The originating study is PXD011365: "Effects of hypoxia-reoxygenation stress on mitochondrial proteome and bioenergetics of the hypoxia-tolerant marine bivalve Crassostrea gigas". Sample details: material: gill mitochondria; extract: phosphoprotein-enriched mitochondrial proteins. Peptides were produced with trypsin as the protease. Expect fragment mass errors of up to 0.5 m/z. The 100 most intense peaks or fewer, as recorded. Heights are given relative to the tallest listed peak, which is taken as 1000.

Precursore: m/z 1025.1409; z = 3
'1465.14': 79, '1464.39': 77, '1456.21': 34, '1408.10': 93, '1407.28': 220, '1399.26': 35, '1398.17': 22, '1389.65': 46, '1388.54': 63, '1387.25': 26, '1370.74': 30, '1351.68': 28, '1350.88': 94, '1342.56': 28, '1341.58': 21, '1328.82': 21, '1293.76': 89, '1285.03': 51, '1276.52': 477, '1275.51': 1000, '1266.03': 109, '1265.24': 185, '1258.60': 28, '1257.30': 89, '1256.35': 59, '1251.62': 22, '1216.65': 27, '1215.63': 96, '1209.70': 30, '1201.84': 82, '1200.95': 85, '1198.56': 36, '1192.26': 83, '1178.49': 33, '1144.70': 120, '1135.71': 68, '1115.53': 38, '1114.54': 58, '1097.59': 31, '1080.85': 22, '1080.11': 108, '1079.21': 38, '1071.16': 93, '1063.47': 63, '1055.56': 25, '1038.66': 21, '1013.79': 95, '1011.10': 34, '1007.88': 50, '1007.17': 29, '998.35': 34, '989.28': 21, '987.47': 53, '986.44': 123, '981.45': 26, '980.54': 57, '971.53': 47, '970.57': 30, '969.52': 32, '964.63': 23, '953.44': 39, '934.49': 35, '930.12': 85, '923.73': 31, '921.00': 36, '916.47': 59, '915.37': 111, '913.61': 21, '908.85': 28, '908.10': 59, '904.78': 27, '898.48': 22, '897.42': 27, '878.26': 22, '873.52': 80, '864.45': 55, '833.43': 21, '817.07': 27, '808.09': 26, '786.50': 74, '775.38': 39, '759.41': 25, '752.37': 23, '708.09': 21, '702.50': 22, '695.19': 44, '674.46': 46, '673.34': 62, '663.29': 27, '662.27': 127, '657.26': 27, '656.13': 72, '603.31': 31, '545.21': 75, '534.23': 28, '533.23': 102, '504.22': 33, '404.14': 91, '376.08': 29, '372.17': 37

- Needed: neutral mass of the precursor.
  Result 3072.401 Da; calc: (m/z − 1.00728) × 3.

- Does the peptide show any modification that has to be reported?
  No, none to report.

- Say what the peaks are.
  545.21 = y5+, 673.34 = y6+, 915.37 = y8+, 986.44 = y9+, 1114.54 = y10+, 1215.63 = y11+, 1257.30 = y22++, 1388.54 = b12+, 873.52 = b15++, 930.12 = b16++, 1080.11 = b19++, 1144.70 = b20++, 1265.24 = b22++, 1293.76 = b23++, 1350.88 = b24++, 1407.28 = b25++, 897.42 = y8-H2O+, 1071.16 = b19-H2O++, 1200.95 = b21++ or y21++, 916.47 = y8+ iso1, 987.47 = y9+ iso1, 1115.53 = y10+ iso1, 1216.65 = y11+ iso1, 1389.65 = b12+ iso1

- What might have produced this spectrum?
  SMDPENAEHDVYDELLTQAEIQGNINK
ID confidence: 99%

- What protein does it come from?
  Ras GTPase-activating-like protein IQGAP1 (A0A8W8HRH0), residues 273 to 299; it is shared, with other genes numbering 2.

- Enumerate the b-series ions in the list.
  b12, b15, b16, b19, b20, b22, b23, b24 and b25.